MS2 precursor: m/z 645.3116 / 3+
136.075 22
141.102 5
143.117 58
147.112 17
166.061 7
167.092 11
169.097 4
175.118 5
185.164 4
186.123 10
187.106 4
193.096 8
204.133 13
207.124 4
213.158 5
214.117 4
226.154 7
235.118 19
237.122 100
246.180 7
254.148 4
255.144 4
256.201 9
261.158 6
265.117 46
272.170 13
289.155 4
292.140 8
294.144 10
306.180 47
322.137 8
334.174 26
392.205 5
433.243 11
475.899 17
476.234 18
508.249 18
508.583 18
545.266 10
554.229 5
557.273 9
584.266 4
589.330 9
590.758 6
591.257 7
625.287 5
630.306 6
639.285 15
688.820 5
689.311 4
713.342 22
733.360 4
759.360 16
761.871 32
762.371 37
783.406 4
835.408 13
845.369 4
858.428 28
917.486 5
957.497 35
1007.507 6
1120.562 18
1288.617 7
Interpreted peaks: 204.133 is y2 +KG, 589.330 is y6, 783.406 is y8 +HG, 392.205 is y8 2+, 1288.617 is y12, 713.342 is y13 2+ +H, 761.871 is y14 2+ +P, 508.249 is y14 3+, 835.408 is y15 2+ +F, 557.273 is y15 3+, 265.117 is b2 +TY, 186.123 is y2-H2O, 187.106 is y2-NH3, 237.122 is a2, 554.229 is internal PHFD(+57.02), 136.075 is immonium Y, 508.583 is y14 3+ isotope, 762.371 is y14 2+ isotope
Candidate sequences: {"TYFPHFD(+57.02)VSHGSAQVKG": "very weak", "TYFPH(+57.02)FDVSHGSAQVKG": "very weak"}
Positional isomers that this scan does not fully resolve.

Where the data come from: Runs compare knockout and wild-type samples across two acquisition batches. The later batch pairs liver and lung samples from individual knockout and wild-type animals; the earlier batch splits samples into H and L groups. Digestion: trypsin. Fragmentation was done with HCD.